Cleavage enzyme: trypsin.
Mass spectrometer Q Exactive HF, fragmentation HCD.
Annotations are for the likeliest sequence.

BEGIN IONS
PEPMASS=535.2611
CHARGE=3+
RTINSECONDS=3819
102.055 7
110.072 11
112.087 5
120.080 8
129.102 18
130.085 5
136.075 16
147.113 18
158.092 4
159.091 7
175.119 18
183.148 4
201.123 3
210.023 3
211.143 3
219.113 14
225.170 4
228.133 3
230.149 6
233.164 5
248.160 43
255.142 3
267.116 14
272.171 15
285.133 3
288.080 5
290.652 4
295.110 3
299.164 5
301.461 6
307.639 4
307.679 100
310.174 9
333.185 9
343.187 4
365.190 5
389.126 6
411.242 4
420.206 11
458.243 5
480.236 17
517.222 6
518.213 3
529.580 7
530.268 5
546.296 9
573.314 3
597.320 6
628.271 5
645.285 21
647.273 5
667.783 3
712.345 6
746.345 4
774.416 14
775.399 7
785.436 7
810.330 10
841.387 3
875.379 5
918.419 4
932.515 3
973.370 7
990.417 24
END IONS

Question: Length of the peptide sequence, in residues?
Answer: 12 amino acid residues.

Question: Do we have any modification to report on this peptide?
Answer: No.

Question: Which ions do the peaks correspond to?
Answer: 102.055 Imm-E; 112.087 Imm-R-NH3; 158.092 y1-NH3; 159.091 Imm-W; 175.119 y1; 201.123 b3++; 255.142 y2-NH3; 272.171 y2; 299.164 y4-NH3++; 307.679 y4++; 343.187 int WR; 365.190 y5++; 411.242 y3-NH3; 480.236 y7++; 529.580 precursor-NH3+++; 530.268 b4; 597.320 y4-NH3; 628.271 b5-NH3; 667.783 y10++; 712.345 y5-NH3; 746.345 b6; 841.387 y6-NH3; 875.379 b7; 973.370 b8-NH3; 990.417 b8

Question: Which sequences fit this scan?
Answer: RLMEDTEDWRPR (99%)

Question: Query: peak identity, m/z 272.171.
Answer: The peak at m/z 272.171 is assigned to y2, which represents the last 2 residues (PR), charge 1+.